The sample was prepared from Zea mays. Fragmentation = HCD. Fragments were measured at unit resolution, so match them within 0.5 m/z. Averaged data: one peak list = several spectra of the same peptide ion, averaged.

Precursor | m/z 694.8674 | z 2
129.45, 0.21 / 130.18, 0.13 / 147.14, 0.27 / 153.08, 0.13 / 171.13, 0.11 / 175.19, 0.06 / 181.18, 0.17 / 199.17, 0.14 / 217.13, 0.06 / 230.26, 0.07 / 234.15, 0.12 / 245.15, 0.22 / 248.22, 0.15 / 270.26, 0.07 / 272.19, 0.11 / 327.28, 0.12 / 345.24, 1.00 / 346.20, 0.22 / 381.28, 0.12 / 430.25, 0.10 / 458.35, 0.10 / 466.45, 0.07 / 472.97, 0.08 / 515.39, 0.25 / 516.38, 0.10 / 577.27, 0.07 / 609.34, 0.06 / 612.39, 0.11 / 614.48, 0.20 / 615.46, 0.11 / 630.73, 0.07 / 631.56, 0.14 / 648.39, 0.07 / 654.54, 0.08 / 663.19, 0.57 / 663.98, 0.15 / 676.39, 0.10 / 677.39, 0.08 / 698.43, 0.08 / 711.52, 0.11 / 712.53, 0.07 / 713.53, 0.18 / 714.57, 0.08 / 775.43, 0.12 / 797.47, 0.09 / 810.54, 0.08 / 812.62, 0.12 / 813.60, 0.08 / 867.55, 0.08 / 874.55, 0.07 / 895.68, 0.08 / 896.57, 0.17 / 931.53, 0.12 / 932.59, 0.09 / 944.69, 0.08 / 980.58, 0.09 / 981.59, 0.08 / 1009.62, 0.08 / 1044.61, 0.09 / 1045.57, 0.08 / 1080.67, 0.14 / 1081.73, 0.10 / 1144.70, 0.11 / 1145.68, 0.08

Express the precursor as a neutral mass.
That works out to 1387.720 Da: (m/z − 1.00728) × 2.

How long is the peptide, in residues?
Length: 13 residues.

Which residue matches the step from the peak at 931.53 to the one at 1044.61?
For a gap of 113.08, the match is leucine or isoleucine (L/I), with residue mass 113.08.

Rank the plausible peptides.
PM[+15.9949]GQM[+15.9949]VVVGLPTK (confident, 99%)

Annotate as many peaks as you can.
130.18,y1-17
147.14,y1
217.13,a2
230.26,y2-18
245.15,b2
248.22,y2
327.28,y3-18
345.24,y3
430.25,b4
458.35,y4
515.39,y5
516.38,y5 isotope
577.27,b5
614.48,y6
648.39,a6
676.39,b6
713.53,y7
714.57,y7 isotope
775.43,b7
812.62,y8
813.60,y8 isotope
874.55,b8
931.53,b9
932.59,b9 isotope
1044.61,b10
1045.57,b10 isotope
1144.70,y11
1145.68,y11 isotope

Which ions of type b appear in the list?
b2, b4, b5, b6, b7, b8, b9 and b10.

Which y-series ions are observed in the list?
y1, y2, y3, y4, y5, y6, y7, y8 and y11.

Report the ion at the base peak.
The annotation at m/z 345.24 is y3, which stands for the last 3 residues (PTK), charge 1+.